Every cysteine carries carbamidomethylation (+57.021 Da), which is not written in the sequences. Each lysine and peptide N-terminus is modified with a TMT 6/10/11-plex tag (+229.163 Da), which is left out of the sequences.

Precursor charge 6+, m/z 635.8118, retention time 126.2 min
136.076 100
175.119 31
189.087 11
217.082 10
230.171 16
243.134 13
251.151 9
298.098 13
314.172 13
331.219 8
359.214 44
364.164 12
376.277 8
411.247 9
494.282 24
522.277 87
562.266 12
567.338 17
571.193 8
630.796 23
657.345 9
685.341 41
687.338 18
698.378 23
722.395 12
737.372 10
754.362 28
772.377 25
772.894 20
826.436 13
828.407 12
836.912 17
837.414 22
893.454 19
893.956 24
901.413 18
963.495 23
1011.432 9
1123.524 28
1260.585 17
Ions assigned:
175.119: y1 +R
411.247: y3 +VH
567.338: y5 +GV
698.378: y6 +M
826.436: y7 +Q
963.495: y8 +H
1123.524: y9 +C
562.266: y9 2+
1260.585: y10 +H
630.796: y10 2+
687.338: y11 2+ +L
836.912: y14 2+ +EAV
893.454: y15 2+ +L
359.214: b1 +E
522.277: b2 +Y
685.341: b3 +Y
772.377: b4 +S
901.413: b5 +E
828.407: y14-NH3 2+
754.362: b4-H2O
331.219: a1
494.282: a2
657.345: a3
189.087: int SE-CO
217.082: int SE
243.134: int LE
251.151: int LH
298.098: int HC
314.172: int LEA
136.076: Imm-Y
230.171: intact tag
837.414: y14 2+ isotope
893.956: y15 2+ isotope
Best match: EYYSEADASHCIQQILEAVLHCHQMGVVHR, 0.99
PTMs: only the fixed ones | Monoisotopic mass: 3808.8075 Da | Error: +5.1 ppm | Intensity explained: 91% | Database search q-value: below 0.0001 | Order not shown by the fragments: A6-I15, E17-V19, G26-V27, V28-H29

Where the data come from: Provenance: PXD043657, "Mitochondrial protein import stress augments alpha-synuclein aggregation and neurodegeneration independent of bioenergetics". The sample was prepared from Mus musculus. Sample details: material: spinal cord, Triton X-100 insoluble fraction; extract: 0.5% Triton X-100 insoluble fraction. Digestion was done with trypsin. Spectra were acquired on Orbitrap Fusion Lumos.